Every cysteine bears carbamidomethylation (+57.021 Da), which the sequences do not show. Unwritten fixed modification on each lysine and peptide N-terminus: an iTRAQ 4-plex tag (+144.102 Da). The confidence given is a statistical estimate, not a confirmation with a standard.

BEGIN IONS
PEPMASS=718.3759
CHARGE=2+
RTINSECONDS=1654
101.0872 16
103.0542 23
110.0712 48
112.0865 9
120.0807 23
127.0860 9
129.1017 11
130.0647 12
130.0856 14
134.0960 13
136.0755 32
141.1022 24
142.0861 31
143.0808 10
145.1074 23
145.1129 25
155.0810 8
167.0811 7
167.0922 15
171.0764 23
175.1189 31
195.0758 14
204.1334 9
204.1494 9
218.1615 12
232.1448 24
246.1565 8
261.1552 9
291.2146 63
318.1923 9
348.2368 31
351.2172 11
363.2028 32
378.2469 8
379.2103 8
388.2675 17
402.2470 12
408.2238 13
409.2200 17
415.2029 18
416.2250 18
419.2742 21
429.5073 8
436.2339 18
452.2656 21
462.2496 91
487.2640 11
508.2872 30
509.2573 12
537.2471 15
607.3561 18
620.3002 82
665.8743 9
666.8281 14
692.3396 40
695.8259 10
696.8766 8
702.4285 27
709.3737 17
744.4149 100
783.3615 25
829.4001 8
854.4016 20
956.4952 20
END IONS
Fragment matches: 175.1189 = y1 +R, 246.1565 = y2 +A, 409.2200 = y3 +Y, 508.2872 = y4 +V, 607.3561 = y5 +V, 744.4149 = y6 +H, 956.4952 = y8 +PD, 232.1448 = b1 +S, 379.2103 = b2 +F, 692.3396 = b5 +TPD, 829.4001 = b6 +H, 415.2029 = b6^2, 462.2496 = b3-18, 204.1494 = a1, 351.2172 = a2, 452.2656 = a3, 709.3737 = precursor-18^2, 110.0712 = Imm-H, 112.0865 = Imm-R-17, 120.0807 = Imm-F, 136.0755 = Imm-Y
ID: SFTPDHVVYAR
Reliability: confident
Mods: only the fixed ones
Chemical formula: C63[13C]3H98N17[15N]O18
Theoretical neutral mass: 1434.7377 Da
Error: -0.3 ppm
Explained intensity: 42%
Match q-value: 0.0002
Precursor neutral mass: 1434.737 Da

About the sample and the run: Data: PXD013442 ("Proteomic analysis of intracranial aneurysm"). The sample is from Homo sapiens. Experimental condition: material: brain vessel tissue; groups in itraq mix: control and three intracranial aneurysm subgroups (pooled). Protein digestion was performed with trypsin. Data were collected with HCD fragmentation on LTQ Orbitrap.